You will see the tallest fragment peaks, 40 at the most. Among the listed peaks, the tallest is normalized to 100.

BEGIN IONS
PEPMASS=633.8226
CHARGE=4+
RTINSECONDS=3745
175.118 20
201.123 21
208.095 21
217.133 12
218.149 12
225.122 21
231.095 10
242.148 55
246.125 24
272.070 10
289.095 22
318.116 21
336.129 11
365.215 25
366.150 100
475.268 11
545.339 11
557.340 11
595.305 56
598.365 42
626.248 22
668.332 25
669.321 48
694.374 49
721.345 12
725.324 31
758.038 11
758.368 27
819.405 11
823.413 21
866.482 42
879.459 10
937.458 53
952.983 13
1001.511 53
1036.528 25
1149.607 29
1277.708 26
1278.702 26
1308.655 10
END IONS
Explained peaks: 218.149 (y2 +AK), 365.215 (y3 +F), 595.305 (y5 +TE), 694.374 (y6 +V), 823.413 (y7 +E), 937.458 (y8 +N), 1036.528 (y9 +V), 1149.607 (y10 +L), 1277.708 (y11 +K), 879.459 (y15^2+), 952.983 (y16^2+ +F), 1001.511 (y17^2+ +P), 721.345 (y18^3+ +C(cam)), 242.148 (b2 +LQ), 201.123 (y2-17), 225.122 (b2-17), 231.095 (int(TE)), 289.095 (int(QC(cam))), 725.324 (int(PFEDHV)), 1278.702 (y11 iso1)
Call: LQQC(cam)PFEDHVKLVNEVTEFAK via the M+1 peak
Confidence in the match: probable
Runners-up: none in contention
Elemental formula: C113H175N29O35S; Share of listed intensity explained: 54%; Bond coverage: 14 of 20; Protein: Albumin (ALB, P02768); Measured neutral mass: 2531.261 Da (M+1 peak); Residues whose order the peaks leave open: L1-Q2, E7-V10, T17-E18, A20-K21

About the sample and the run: Organism(s): Homo sapiens. Urine samples processed on a 96-well MStern blot plate were analysed by proteomics to discover urinary biomarkers of ovarian cyst. Sample details: material: urine; method: MStern blot, Q Exactive, 75 min gradient, DDA. Fragmentation was carried out by HCD.